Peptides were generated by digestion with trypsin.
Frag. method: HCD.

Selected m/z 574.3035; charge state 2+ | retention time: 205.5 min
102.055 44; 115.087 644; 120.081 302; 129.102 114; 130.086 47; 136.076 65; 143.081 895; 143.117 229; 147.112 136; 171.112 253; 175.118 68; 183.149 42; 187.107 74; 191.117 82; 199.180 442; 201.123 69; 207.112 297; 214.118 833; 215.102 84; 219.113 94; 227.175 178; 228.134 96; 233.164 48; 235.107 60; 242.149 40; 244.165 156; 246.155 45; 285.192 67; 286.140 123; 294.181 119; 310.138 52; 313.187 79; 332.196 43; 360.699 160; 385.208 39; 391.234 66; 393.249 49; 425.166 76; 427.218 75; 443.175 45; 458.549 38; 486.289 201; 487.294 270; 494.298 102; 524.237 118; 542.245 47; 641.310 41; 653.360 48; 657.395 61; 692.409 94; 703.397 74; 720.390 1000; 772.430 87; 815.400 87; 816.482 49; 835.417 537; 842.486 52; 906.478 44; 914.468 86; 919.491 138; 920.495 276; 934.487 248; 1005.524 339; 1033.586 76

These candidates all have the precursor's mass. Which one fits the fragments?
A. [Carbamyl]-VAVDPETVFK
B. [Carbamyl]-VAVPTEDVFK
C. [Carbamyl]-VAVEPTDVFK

A
Matched b and y ions per candidate: 12 for A, 9 for B and 9 for C.

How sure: secure
Peak assignments:
- y6, 720.39
- b1, 143.08
- b2, 214.12
- a1, 115.09
- y7, 835.42
- y9, 1005.52
- immonium F, 120.08
- int AV, 171.11
- y8, 934.49
- int AV-CO, 143.12
- y6 2+, 360.70
- y1, 147.11
- int AVD, 286.14
- y2, 294.18
- y1-H2O, 129.10
- y4, 494.30
- int VD, 215.10
- b3, 313.19
- int PETV, 427.22
- int VD-CO, 187.11
- int TV, 201.12
- a3, 285.19
- y3, 393.25
- y1-NH3, 130.09
- int DPET, 443.18
- immonium E, 102.06